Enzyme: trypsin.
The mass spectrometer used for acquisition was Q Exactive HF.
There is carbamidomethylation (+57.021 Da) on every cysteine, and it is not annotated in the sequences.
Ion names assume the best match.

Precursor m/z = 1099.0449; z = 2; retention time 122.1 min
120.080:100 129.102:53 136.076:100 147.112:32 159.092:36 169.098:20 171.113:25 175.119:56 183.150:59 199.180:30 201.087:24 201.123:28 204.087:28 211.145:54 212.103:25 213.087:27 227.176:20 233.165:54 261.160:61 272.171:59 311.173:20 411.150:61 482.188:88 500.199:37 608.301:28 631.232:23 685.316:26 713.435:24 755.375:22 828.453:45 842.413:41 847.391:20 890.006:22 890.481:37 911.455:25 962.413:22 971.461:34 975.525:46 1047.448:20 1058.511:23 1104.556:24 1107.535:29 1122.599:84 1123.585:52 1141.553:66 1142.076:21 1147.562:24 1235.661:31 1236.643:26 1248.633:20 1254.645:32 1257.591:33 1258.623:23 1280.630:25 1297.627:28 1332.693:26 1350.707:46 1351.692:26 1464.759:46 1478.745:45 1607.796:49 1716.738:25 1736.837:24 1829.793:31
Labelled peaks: 175.12 is y1; 272.17 is y2; 713.44 is y6; 828.45 is y7; 975.53 is y8; 1122.60 is y9; 1235.66 is y10; 1350.71 is y11; 1478.75 is y12; 1607.80 is y13; 1736.84 is y14; 261.16 is b2; 847.39 is b7; 962.41 is b8; 1332.69 is y11-H2O; 233.17 is a2; 120.08 is Imm-F
Plausible peptides:
1. LFEAEEQDLFFDLQSLPR (0.99)
Formula: C101H149N23O32 | Bonds covered: 12 of 17 | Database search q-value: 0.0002